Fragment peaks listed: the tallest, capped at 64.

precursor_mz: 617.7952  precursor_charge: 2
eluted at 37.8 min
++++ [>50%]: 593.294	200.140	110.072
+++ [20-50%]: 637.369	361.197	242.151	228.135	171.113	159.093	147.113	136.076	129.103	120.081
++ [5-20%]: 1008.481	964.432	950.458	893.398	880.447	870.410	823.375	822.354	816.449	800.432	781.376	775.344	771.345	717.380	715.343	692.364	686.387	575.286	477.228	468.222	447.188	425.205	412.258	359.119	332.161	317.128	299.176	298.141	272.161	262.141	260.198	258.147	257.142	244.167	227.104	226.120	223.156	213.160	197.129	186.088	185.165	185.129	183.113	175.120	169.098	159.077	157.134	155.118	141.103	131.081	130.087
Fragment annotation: y1 (175.120), y5 (575.286), y8 (950.458), b6-H2O (771.345), a2 (257.142), Imm-H (110.072), Imm-F (120.081)
Peptide: HFDLFEAEAR
Match confidence: favoured
Measured neutral mass: 1233.576 Da

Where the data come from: Digested with trypsin. Ion dissociation was performed by HCD.